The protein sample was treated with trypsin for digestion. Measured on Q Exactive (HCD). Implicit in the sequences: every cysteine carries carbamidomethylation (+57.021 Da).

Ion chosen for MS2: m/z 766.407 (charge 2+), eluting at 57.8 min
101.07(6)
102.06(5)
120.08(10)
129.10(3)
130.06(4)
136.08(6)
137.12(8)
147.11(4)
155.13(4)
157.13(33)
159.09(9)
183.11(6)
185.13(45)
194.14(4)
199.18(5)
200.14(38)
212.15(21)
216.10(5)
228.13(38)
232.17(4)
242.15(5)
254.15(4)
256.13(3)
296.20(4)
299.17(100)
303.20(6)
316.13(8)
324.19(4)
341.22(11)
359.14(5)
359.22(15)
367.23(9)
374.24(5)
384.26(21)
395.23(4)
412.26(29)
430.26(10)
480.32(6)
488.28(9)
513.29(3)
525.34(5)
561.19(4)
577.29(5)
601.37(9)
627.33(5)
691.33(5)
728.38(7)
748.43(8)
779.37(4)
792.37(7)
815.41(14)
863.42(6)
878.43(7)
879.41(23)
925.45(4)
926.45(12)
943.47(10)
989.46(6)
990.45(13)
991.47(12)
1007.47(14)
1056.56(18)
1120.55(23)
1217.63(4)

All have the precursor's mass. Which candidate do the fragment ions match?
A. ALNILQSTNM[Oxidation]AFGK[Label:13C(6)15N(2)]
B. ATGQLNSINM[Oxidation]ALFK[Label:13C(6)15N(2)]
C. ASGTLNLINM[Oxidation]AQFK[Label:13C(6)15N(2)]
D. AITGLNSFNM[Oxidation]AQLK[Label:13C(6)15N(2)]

Choice A, ALNILQSTNM[Oxidation]AFGK[Label:13C(6)15N(2)]. Matched ions (b and y): 14 for A, 1 for B, 3 for C and 3 for D.

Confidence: 99%
Peaks accounted for: immonium Q 101.07 | immonium F 120.08 | y1-H2O 137.12 | y1 155.13 | a2 157.13 | b2 185.13 | y2-H2O 194.14 | int. LN-CO 200.14 | y2 212.15 | int. QS 216.10 | int. LN 228.13 | int. LQ 242.15 | b3 299.17 | int. LNI 341.22 | y3 359.22 | a4 384.26 | b4-NH3 395.23 | b4 412.26 | y4 430.26 | y5-CH4SO 513.29 | b5 525.34 | y5 577.29 | y6-CH4SO 627.33 | y6 691.33 | y7-CH4SO 728.38 | y7 792.37 | y8-CH4SO 815.41 | y8 879.41 | y9-CH4SO 943.47 | y9-H2O 989.46 | y9-NH3 990.45 | y9 1007.47 | y10-CH4SO 1056.56 | y10 1120.55